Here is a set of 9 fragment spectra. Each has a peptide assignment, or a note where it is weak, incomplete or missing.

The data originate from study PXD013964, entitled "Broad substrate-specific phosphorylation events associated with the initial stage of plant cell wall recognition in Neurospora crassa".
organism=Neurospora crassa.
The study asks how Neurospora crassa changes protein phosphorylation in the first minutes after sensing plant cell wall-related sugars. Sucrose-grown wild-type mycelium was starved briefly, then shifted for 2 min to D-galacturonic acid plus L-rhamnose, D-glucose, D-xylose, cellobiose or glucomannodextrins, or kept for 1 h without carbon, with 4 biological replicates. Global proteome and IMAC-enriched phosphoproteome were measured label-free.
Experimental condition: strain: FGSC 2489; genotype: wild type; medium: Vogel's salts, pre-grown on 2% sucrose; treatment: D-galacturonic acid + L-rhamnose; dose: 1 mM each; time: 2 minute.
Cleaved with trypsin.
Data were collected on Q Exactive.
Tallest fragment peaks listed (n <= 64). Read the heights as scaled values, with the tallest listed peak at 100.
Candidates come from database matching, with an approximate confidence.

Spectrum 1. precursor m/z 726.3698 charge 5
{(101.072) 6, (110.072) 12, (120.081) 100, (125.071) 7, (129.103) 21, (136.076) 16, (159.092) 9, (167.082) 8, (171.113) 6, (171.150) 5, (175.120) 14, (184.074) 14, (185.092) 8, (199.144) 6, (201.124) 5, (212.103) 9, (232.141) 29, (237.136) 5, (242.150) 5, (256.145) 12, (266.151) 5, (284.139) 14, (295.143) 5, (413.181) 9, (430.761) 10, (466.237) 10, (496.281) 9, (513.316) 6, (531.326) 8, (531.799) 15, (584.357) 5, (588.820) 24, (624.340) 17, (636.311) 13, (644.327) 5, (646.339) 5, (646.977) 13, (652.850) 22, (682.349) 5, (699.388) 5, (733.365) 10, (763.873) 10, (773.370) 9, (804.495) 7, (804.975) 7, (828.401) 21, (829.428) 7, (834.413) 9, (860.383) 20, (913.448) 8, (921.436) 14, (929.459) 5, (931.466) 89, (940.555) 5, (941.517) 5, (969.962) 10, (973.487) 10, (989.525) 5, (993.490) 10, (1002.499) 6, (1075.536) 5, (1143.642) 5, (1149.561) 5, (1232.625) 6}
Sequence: HVRPGLLSMANAGPNTNGSQFFVTTVPTSWLDGR - 90%
Modified residues: none
Elemental formula: C160H247N47O48S
Calculated monoisotopic mass: 3626.8052 Da
Explained intensity: 57%
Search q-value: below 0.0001
Source protein: Peptidyl-prolyl cis-trans isomerase, mitochondrial (csr-1, P10255)
Order taken from the database: H1-V2, R3-S8, P14-F21, F22-V23, T24-V26, W30-D32
Fragment matches:
{(101.072) 6 <immonium Q>, (110.072) 12 <immonium H>, (120.081) 100 <immonium F>, (125.071) 7 <none>, (129.103) 21 <none>, (136.076) 16 <none>, (159.092) 9 <immonium W>, (167.082) 8 <none>, (171.113) 6 <internal-GL>, (171.150) 5 <none>, (175.120) 14 <y1>, (184.074) 14 <none>, (185.092) 8 <none>, (199.144) 6 <none>, (201.124) 5 <internal-LS>, (212.103) 9 <internal-PN>, (232.141) 29 <y2>, (237.136) 5 <b2>, (242.150) 5 <none>, (256.145) 12 <none>, (266.151) 5 <none>, (284.139) 14 <none>, (295.143) 5 <internal-FF>, (413.181) 9 <none>, (430.761) 10 <b8^2>, (466.237) 10 <y8^2>, (496.281) 9 <b9^2>, (513.316) 6 <none>, (531.326) 8 <none>, (531.799) 15 <b10^2>, (584.357) 5 <none>, (588.820) 24 <b11^2>, (624.340) 17 <b12^2>, (636.311) 13 <none>, (644.327) 5 <none>, (646.339) 5 <y5>, (646.977) 13 <none>, (652.850) 22 <b13^2>, (682.349) 5 <none>, (699.388) 5 <none>, (733.365) 10 <y6>, (763.873) 10 <none>, (773.370) 9 <none>, (804.495) 7 <none>, (804.975) 7 <none>, (828.401) 21 <none>, (829.428) 7 <none>, (834.413) 9 <y7>, (860.383) 20 <none>, (913.448) 8 <y8-18>, (921.436) 14 <none>, (929.459) 5 <b19-17^2>, (931.466) 89 <y8>, (940.555) 5 <none>, (941.517) 5 <none>, (969.962) 10 <none>, (973.487) 10 <none>, (989.525) 5 <none>, (993.490) 10 <b20-17^2>, (1002.499) 6 <none>, (1075.536) 5 <b21^2>, (1143.642) 5 <none>, (1149.561) 5 <none>, (1232.625) 6 <y11>}

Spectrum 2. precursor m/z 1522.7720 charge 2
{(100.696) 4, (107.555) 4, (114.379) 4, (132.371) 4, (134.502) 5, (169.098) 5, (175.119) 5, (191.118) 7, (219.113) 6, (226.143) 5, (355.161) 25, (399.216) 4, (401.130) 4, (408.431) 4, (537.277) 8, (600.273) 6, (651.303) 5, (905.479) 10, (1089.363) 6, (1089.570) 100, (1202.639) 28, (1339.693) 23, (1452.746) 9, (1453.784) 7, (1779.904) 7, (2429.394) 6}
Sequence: AFLPAADC(cam)LLEMM(ox)ILHLPSPVTAQAYR - 50%; or AFLPAADC(cam)LLEM(ox)MILHLPSPVTAQAYR - 40%
The doubt is over which residue is modified.
Source protein: Elongation factor 2 (cot-3, Q96X45)
Fragment matches (top candidate):
{(100.696) 4 <none>, (107.555) 4 <none>, (114.379) 4 <none>, (132.371) 4 <none>, (134.502) 5 <none>, (169.098) 5 <internal-PA>, (175.119) 5 <y1>, (191.118) 7 <a2>, (219.113) 6 <b2>, (226.143) 5 <none>, (355.161) 25 <internal-PAAD>, (399.216) 4 <none>, (401.130) 4 <none>, (408.431) 4 <none>, (537.277) 8 <y4>, (600.273) 6 <none>, (651.303) 5 <none>, (905.479) 10 <y8>, (1089.363) 6 <none>, (1089.570) 100 <y10>, (1202.639) 28 <y11>, (1339.693) 23 <y12>, (1452.746) 9 <none>, (1453.784) 7 <none>, (1779.904) 7 <none>, (2429.394) 6 <none>}

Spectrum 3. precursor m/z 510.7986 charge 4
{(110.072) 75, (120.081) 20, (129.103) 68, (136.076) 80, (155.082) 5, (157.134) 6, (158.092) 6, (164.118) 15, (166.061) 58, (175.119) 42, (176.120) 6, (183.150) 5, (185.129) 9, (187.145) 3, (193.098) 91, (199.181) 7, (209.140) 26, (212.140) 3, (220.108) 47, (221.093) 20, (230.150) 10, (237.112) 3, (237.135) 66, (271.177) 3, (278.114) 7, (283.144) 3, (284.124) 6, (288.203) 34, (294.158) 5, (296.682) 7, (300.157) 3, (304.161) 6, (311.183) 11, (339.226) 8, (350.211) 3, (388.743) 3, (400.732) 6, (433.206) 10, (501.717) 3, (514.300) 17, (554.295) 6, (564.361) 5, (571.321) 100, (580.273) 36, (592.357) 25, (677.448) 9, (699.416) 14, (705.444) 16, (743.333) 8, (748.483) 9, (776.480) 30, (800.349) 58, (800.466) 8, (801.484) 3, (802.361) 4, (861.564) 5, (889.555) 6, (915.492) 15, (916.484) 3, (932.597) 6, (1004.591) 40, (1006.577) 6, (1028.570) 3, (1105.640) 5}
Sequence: VHPGRPIAIALDTKGPEIR - 99%
Modified residues: none
Elemental formula: C91H154N28O25
Calculated monoisotopic mass: 2039.1640 Da
Explained intensity: 39%
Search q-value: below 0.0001
Source protein: Pyruvate kinase (ace-8, Q7RVA8)
Order taken from the database: V1-H2, P3-A10, P16-E17
Fragment matches:
{(110.072) 75 <immonium H>, (120.081) 20 <none>, (129.103) 68 <none>, (136.076) 80 <none>, (155.082) 5 <none>, (157.134) 6 <none>, (158.092) 6 <y1-17>, (164.118) 15 <none>, (166.061) 58 <none>, (175.119) 42 <y1>, (176.120) 6 <y1 isotope>, (183.150) 5 <none>, (185.129) 9 <none>, (187.145) 3 <none>, (193.098) 91 <none>, (199.181) 7 <none>, (209.140) 26 <a2>, (212.140) 3 <none>, (220.108) 47 <none>, (221.093) 20 <none>, (230.150) 10 <none>, (237.112) 3 <none>, (237.135) 66 <b2>, (271.177) 3 <y2-17>, (278.114) 7 <none>, (283.144) 3 <none>, (284.124) 6 <internal-GPE>, (288.203) 34 <y2>, (294.158) 5 <none>, (296.682) 7 <none>, (300.157) 3 <internal-ALD>, (304.161) 6 <none>, (311.183) 11 <internal-PGR>, (339.226) 8 <none>, (350.211) 3 <y6^2>, (388.743) 3 <none>, (400.732) 6 <y7^2>, (433.206) 10 <none>, (501.717) 3 <none>, (514.300) 17 <y4>, (554.295) 6 <y5-17>, (564.361) 5 <none>, (571.321) 100 <y5>, (580.273) 36 <none>, (592.357) 25 <internal-PGRPIA>, (677.448) 9 <none>, (699.416) 14 <y6>, (705.444) 16 <none>, (743.333) 8 <none>, (748.483) 9 <none>, (776.480) 30 <none>, (800.349) 58 <none>, (800.466) 8 <y7>, (801.484) 3 <none>, (802.361) 4 <none>, (861.564) 5 <none>, (889.555) 6 <none>, (915.492) 15 <y8>, (916.484) 3 <none>, (932.597) 6 <none>, (1004.591) 40 <none>, (1006.577) 6 <none>, (1028.570) 3 <y9>, (1105.640) 5 <none>}

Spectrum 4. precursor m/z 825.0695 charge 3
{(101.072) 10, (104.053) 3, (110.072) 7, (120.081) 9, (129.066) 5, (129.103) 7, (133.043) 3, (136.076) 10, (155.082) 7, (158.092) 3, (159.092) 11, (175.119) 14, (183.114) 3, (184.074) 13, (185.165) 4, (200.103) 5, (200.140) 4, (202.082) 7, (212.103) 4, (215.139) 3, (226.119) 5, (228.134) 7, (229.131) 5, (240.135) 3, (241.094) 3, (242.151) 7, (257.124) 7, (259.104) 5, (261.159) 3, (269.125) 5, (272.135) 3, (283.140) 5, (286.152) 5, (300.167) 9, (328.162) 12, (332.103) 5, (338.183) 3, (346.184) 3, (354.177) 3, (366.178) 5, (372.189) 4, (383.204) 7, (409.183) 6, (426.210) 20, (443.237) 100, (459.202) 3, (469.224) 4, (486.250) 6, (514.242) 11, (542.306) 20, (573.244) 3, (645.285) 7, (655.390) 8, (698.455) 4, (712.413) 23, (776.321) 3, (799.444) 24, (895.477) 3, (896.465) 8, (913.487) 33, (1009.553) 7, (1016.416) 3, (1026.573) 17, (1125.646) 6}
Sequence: GAAGAWMMNGC(cam)LQVLNSGLVPGNR - 99%
Modified residues: carbamidomethylation on C11
Elemental formula: C104H169N33O31S3
Calculated monoisotopic mass: 2472.1824 Da
Explained intensity: 82%
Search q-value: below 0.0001
Source protein: Fatty acid synthase subunit alpha (cel-1, V5IMT9)
Order taken from the database: G1-A2, N9-Q13, G22-N23
Fragment matches:
{(101.072) 10 <a2>, (104.053) 3 <immonium M>, (110.072) 7 <none>, (120.081) 9 <none>, (129.066) 5 <b2>, (129.103) 7 <none>, (133.043) 3 <immonium C(cam)>, (136.076) 10 <none>, (155.082) 7 <internal-PG>, (158.092) 3 <y1-17>, (159.092) 11 <immonium W>, (175.119) 14 <y1>, (183.114) 3 <none>, (184.074) 13 <internal-NS-18>, (185.165) 4 <none>, (200.103) 5 <b3>, (200.140) 4 <internal-QV-28>, (202.082) 7 <internal-NS>, (212.103) 4 <none>, (215.139) 3 <none>, (226.119) 5 <none>, (228.134) 7 <internal-QV>, (229.131) 5 <a4>, (240.135) 3 <none>, (241.094) 3 <internal-NSG-18>, (242.151) 7 <internal-LQ>, (257.124) 7 <b4>, (259.104) 5 <internal-NSG>, (261.159) 3 <none>, (269.125) 5 <internal-PGN>, (272.135) 3 <y2-17>, (283.140) 5 <none>, (286.152) 5 <none>, (300.167) 9 <a5>, (328.162) 12 <b5>, (332.103) 5 <internal-NGC(cam)>, (338.183) 3 <none>, (346.184) 3 <y3>, (354.177) 3 <none>, (366.178) 5 <none>, (372.189) 4 <internal-LNSG>, (383.204) 7 <none>, (409.183) 6 <none>, (426.210) 20 <y4-17>, (443.237) 100 <y4>, (459.202) 3 <internal-GC(cam)LQ>, (469.224) 4 <none>, (486.250) 6 <a6>, (514.242) 11 <b6>, (542.306) 20 <y5>, (573.244) 3 <none>, (645.285) 7 <b7>, (655.390) 8 <y6>, (698.455) 4 <none>, (712.413) 23 <y7>, (776.321) 3 <b8>, (799.444) 24 <y8>, (895.477) 3 <y9-18>, (896.465) 8 <y9-17>, (913.487) 33 <y9>, (1009.553) 7 <y10-17>, (1016.416) 3 <none>, (1026.573) 17 <y10>, (1125.646) 6 <y11>}

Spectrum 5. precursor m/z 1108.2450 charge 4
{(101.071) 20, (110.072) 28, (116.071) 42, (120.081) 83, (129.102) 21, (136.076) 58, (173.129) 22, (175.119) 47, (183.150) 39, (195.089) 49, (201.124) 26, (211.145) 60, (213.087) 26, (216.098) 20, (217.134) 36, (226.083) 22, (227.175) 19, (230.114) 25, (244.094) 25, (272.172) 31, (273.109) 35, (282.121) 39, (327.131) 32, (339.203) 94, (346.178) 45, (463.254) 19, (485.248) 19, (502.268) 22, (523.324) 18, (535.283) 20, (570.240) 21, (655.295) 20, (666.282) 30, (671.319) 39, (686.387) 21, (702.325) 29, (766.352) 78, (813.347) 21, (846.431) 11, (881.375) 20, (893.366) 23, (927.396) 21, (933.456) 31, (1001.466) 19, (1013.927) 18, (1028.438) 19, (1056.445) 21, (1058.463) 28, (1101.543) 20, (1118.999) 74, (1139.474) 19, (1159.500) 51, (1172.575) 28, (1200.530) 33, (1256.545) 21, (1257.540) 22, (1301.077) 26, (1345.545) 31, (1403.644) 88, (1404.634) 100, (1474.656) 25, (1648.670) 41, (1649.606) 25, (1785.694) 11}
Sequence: GHSPSEAFNETVEEATQSLYPLIGAHGM(ox)DWMFDAC(cam)STTAR - 65%; or GHSPSEAFNETVEEATQSLYP(ox)LIGAHGMDWMFDAC(cam)STTAR - 20%; or other - 15%
The doubt is over which residue is modified.
Source protein: Ketol-acid reductoisomerase, mitochondrial (ilv-2, P38674)
Fragment matches (top candidate):
{(101.071) 20 <immonium Q>, (110.072) 28 <immonium H>, (116.071) 42 <none>, (120.081) 83 <immonium F>, (129.102) 21 <none>, (136.076) 58 <immonium Y>, (173.129) 22 <none>, (175.119) 47 <y1>, (183.150) 39 <none>, (195.089) 49 <b2>, (201.124) 26 <none>, (211.145) 60 <none>, (213.087) 26 <none>, (216.098) 20 <none>, (217.134) 36 <none>, (226.083) 22 <none>, (227.175) 19 <none>, (230.114) 25 <none>, (244.094) 25 <none>, (272.172) 31 <none>, (273.109) 35 <none>, (282.121) 39 <b3>, (327.131) 32 <none>, (339.203) 94 <none>, (346.178) 45 <none>, (463.254) 19 <none>, (485.248) 19 <none>, (502.268) 22 <none>, (523.324) 18 <none>, (535.283) 20 <y5>, (570.240) 21 <b11-18^2>, (655.295) 20 <none>, (666.282) 30 <b7>, (671.319) 39 <none>, (686.387) 21 <none>, (702.325) 29 <none>, (766.352) 78 <y7>, (813.347) 21 <b8>, (846.431) 11 <none>, (881.375) 20 <y8>, (893.366) 23 <none>, (927.396) 21 <b9>, (933.456) 31 <none>, (1001.466) 19 <none>, (1013.927) 18 <none>, (1028.438) 19 <y9>, (1056.445) 21 <b10>, (1058.463) 28 <none>, (1101.543) 20 <none>, (1118.999) 74 <none>, (1139.474) 19 <b11-18>, (1159.500) 51 <y10>, (1172.575) 28 <none>, (1200.530) 33 <none>, (1256.545) 21 <b12>, (1257.540) 22 <b12 isotope>, (1301.077) 26 <none>, (1345.545) 31 <y11>, (1403.644) 88 <b27-17^2>, (1404.634) 100 <none>, (1474.656) 25 <none>, (1648.670) 41 <none>, (1649.606) 25 <none>, (1785.694) 11 <none>}

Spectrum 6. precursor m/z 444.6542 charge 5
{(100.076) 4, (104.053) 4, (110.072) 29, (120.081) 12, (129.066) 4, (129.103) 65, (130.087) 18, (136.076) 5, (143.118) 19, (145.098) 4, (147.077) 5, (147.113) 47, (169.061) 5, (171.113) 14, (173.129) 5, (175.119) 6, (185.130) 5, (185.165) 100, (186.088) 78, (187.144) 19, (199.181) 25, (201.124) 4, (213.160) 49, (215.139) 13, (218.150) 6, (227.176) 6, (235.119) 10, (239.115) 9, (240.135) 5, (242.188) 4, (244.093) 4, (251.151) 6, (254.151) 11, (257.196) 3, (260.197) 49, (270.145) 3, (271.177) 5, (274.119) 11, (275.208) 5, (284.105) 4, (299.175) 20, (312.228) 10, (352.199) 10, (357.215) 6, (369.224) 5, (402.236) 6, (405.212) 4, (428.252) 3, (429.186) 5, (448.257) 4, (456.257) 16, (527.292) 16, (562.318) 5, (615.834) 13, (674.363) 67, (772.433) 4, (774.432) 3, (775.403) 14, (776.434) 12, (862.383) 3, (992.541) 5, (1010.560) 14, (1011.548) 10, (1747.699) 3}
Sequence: VIVATSSSLIHTPHTLASEKK - 90%
Modified residues: none
Elemental formula: C98H167N27O31
Calculated monoisotopic mass: 2218.2321 Da
Explained intensity: 40%
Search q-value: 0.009
Source protein: 5-methyltetrahydropteroyltriglutamate--homocysteine S-methyltransferase (met-8, Q1K5P6)
Order taken from the database: V1-I2, A4-T12, P13-L16, A17-E19
Fragment matches:
{(100.076) 4 <none>, (104.053) 4 <none>, (110.072) 29 <immonium H>, (120.081) 12 <none>, (129.066) 4 <none>, (129.103) 65 <y1-18>, (130.087) 18 <y1-17>, (136.076) 5 <none>, (143.118) 19 <none>, (145.098) 4 <none>, (147.077) 5 <none>, (147.113) 47 <y1>, (169.061) 5 <none>, (171.113) 14 <none>, (173.129) 5 <none>, (175.119) 6 <none>, (185.130) 5 <none>, (185.165) 100 <a2>, (186.088) 78 <none>, (187.144) 19 <none>, (199.181) 25 <none>, (201.124) 4 <none>, (213.160) 49 <b2>, (215.139) 13 <none>, (218.150) 6 <none>, (227.176) 6 <none>, (235.119) 10 <none>, (239.115) 9 <none>, (240.135) 5 <none>, (242.188) 4 <none>, (244.093) 4 <none>, (251.151) 6 <none>, (254.151) 11 <none>, (257.196) 3 <y2-18>, (260.197) 49 <none>, (270.145) 3 <none>, (271.177) 5 <none>, (274.119) 11 <none>, (275.208) 5 <y2>, (284.105) 4 <none>, (299.175) 20 <none>, (312.228) 10 <b3>, (352.199) 10 <internal-IHT>, (357.215) 6 <none>, (369.224) 5 <none>, (402.236) 6 <none>, (405.212) 4 <none>, (428.252) 3 <none>, (429.186) 5 <none>, (448.257) 4 <y8-18^2>, (456.257) 16 <none>, (527.292) 16 <none>, (562.318) 5 <y5>, (615.834) 13 <y11-18^2>, (674.363) 67 <none>, (772.433) 4 <y14-18^2>, (774.432) 3 <none>, (775.403) 14 <none>, (776.434) 12 <none>, (862.383) 3 <none>, (992.541) 5 <none>, (1010.560) 14 <y9>, (1011.548) 10 <none>, (1747.699) 3 <none>}

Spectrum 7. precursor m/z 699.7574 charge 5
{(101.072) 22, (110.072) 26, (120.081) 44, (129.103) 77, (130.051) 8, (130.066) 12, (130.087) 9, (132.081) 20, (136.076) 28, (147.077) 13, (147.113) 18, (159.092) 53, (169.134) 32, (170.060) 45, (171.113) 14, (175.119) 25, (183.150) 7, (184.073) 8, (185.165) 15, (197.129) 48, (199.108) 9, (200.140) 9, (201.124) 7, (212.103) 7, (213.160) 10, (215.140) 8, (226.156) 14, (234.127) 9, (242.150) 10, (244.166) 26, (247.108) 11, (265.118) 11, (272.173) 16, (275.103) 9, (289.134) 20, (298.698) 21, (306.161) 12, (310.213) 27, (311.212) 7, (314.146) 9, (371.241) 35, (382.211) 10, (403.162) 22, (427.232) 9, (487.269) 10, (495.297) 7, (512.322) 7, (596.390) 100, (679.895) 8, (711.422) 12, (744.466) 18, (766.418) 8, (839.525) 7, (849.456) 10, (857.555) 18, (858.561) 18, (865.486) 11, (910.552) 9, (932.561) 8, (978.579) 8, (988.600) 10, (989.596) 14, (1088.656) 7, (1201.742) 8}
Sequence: WFDSNYHYVKPTLQDNQTFSLAKDPKPVR - 90%
Modified residues: none
Elemental formula: C161H236N42O46
Calculated monoisotopic mass: 3493.7419 Da
Explained intensity: 36%
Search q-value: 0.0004
Source protein: 5-methyltetrahydropteroyltriglutamate--homocysteine S-methyltransferase (met-8, Q1K5P6)
Order taken from the database: W1-Q17, T18-S20, A22-K23, P25-K26, P27-V28
Fragment matches:
{(101.072) 22 <immonium Q>, (110.072) 26 <immonium H>, (120.081) 44 <immonium F>, (129.103) 77 <none>, (130.051) 8 <none>, (130.066) 12 <none>, (130.087) 9 <none>, (132.081) 20 <none>, (136.076) 28 <immonium Y>, (147.077) 13 <none>, (147.113) 18 <none>, (159.092) 53 <immonium W>, (169.134) 32 <none>, (170.060) 45 <none>, (171.113) 14 <none>, (175.119) 25 <y1>, (183.150) 7 <none>, (184.073) 8 <none>, (185.165) 15 <none>, (197.129) 48 <none>, (199.108) 9 <none>, (200.140) 9 <none>, (201.124) 7 <none>, (212.103) 7 <none>, (213.160) 10 <none>, (215.140) 8 <none>, (226.156) 14 <none>, (234.127) 9 <none>, (242.150) 10 <none>, (244.166) 26 <none>, (247.108) 11 <none>, (265.118) 11 <none>, (272.173) 16 <none>, (275.103) 9 <none>, (289.134) 20 <none>, (298.698) 21 <y5^2>, (306.161) 12 <a2>, (310.213) 27 <none>, (311.212) 7 <none>, (314.146) 9 <none>, (371.241) 35 <y3>, (382.211) 10 <none>, (403.162) 22 <none>, (427.232) 9 <none>, (487.269) 10 <none>, (495.297) 7 <none>, (512.322) 7 <y9^2>, (596.390) 100 <y5>, (679.895) 8 <y12^2>, (711.422) 12 <y6>, (744.466) 18 <none>, (766.418) 8 <none>, (839.525) 7 <none>, (849.456) 10 <y15-18^2>, (857.555) 18 <none>, (858.561) 18 <none>, (865.486) 11 <none>, (910.552) 9 <y8>, (932.561) 8 <none>, (978.579) 8 <none>, (988.600) 10 <none>, (989.596) 14 <none>, (1088.656) 7 <none>, (1201.742) 8 <none>}

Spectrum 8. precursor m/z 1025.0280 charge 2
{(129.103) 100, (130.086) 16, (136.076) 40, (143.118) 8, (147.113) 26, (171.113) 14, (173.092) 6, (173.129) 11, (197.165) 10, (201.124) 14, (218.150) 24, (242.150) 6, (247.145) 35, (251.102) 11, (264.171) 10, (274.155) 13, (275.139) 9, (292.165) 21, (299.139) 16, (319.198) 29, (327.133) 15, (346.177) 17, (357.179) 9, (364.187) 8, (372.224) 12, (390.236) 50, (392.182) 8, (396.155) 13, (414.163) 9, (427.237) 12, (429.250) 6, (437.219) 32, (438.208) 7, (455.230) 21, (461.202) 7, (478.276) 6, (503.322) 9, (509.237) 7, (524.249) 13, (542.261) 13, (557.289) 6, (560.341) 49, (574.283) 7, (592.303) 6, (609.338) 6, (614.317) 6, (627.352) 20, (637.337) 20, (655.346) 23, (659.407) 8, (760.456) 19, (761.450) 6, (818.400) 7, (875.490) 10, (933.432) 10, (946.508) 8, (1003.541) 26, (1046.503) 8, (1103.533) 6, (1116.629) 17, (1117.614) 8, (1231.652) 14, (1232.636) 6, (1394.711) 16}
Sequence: KYYSIYDLGADTVGIATAK - 99%
Modified residues: none
Elemental formula: C94H145N21O30
Calculated monoisotopic mass: 2048.0466 Da
Explained intensity: 87%
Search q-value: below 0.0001
Source protein: Vacuolar protease A (pep-4, Q01294)
Order taken from the database: K1-Y2
Fragment matches:
{(129.103) 100 <y1-18>, (130.086) 16 <y1-17>, (136.076) 40 <immonium Y>, (143.118) 8 <internal-LG-28>, (147.113) 26 <y1>, (171.113) 14 <internal-LG>, (173.092) 6 <internal-AT>, (173.129) 11 <none>, (197.165) 10 <none>, (201.124) 14 <y2-17>, (218.150) 24 <y2>, (242.150) 6 <internal-LGA>, (247.145) 35 <none>, (251.102) 11 <internal-YS>, (264.171) 10 <a2>, (274.155) 13 <b2-18>, (275.139) 9 <b2-17>, (292.165) 21 <b2>, (299.139) 16 <internal-YY-28>, (319.198) 29 <y3>, (327.133) 15 <internal-YY>, (346.177) 17 <internal-YSI-18>, (357.179) 9 <internal-DLGA>, (364.187) 8 <internal-YSI>, (372.224) 12 <y4-18>, (390.236) 50 <y4>, (392.182) 8 <internal-IYD>, (396.155) 13 <internal-YYS-18>, (414.163) 9 <internal-YYS>, (427.237) 12 <a3>, (429.250) 6 <none>, (437.219) 32 <b3-18>, (438.208) 7 <b3-17>, (455.230) 21 <b3>, (461.202) 7 <none>, (478.276) 6 <none>, (503.322) 9 <y5>, (509.237) 7 <none>, (524.249) 13 <b4-18>, (542.261) 13 <b4>, (557.289) 6 <none>, (560.341) 49 <y6>, (574.283) 7 <none>, (592.303) 6 <none>, (609.338) 6 <none>, (614.317) 6 <none>, (627.352) 20 <a5>, (637.337) 20 <b5-18>, (655.346) 23 <b5>, (659.407) 8 <y7>, (760.456) 19 <y8>, (761.450) 6 <none>, (818.400) 7 <b6>, (875.490) 10 <y9>, (933.432) 10 <b7>, (946.508) 8 <y10>, (1003.541) 26 <y11>, (1046.503) 8 <b8>, (1103.533) 6 <b9>, (1116.629) 17 <y12>, (1117.614) 8 <none>, (1231.652) 14 <y13>, (1232.636) 6 <none>, (1394.711) 16 <y14>}

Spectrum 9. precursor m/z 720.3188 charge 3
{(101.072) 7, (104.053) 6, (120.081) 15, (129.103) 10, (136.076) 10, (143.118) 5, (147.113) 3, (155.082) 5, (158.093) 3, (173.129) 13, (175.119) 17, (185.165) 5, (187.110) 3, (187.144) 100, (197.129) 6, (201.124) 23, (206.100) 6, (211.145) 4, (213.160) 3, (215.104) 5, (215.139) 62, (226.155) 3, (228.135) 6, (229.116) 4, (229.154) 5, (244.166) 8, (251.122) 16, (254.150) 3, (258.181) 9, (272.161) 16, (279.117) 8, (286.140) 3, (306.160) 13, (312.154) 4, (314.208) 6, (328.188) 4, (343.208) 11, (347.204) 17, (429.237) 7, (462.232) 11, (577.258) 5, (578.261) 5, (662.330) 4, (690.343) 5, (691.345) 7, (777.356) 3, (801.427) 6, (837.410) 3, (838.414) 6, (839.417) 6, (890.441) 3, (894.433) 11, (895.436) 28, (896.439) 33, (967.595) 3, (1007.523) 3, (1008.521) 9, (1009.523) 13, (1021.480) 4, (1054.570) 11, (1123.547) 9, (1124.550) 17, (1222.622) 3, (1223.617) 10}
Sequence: MFVLDEC(cam)DKMLDQIDMR - 90%
Modified residues: carbamidomethylation on C7
Elemental formula: C90H147N23O30S4
Calculated monoisotopic mass: 2157.9567 Da
Explained intensity: 15%
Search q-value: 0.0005
Source protein: ATP-dependent RNA helicase SUB2 (NCU09076, Q7RW10)
Order taken from the database: M1-F2, V3-K9, Q13-D15
Fragment matches:
{(101.072) 7 <immonium Q>, (104.053) 6 <immonium M>, (120.081) 15 <immonium F>, (129.103) 10 <none>, (136.076) 10 <none>, (143.118) 5 <none>, (147.113) 3 <none>, (155.082) 5 <none>, (158.093) 3 <y1-17>, (173.129) 13 <none>, (175.119) 17 <y1>, (185.165) 5 <none>, (187.110) 3 <none>, (187.144) 100 <none>, (197.129) 6 <none>, (201.124) 23 <none>, (206.100) 6 <none>, (211.145) 4 <none>, (213.160) 3 <none>, (215.104) 5 <none>, (215.139) 62 <none>, (226.155) 3 <none>, (228.135) 6 <none>, (229.116) 4 <none>, (229.154) 5 <none>, (244.166) 8 <none>, (251.122) 16 <a2>, (254.150) 3 <none>, (258.181) 9 <none>, (272.161) 16 <none>, (279.117) 8 <b2>, (286.140) 3 <none>, (306.160) 13 <y2>, (312.154) 4 <none>, (314.208) 6 <none>, (328.188) 4 <none>, (343.208) 11 <none>, (347.204) 17 <none>, (429.237) 7 <none>, (462.232) 11 <none>, (577.258) 5 <none>, (578.261) 5 <none>, (662.330) 4 <y5>, (690.343) 5 <none>, (691.345) 7 <none>, (777.356) 3 <y6>, (801.427) 6 <none>, (837.410) 3 <none>, (838.414) 6 <none>, (839.417) 6 <none>, (890.441) 3 <y7>, (894.433) 11 <none>, (895.436) 28 <none>, (896.439) 33 <none>, (967.595) 3 <none>, (1007.523) 3 <none>, (1008.521) 9 <none>, (1009.523) 13 <none>, (1021.480) 4 <y8>, (1054.570) 11 <none>, (1123.547) 9 <none>, (1124.550) 17 <none>, (1222.622) 3 <none>, (1223.617) 10 <none>}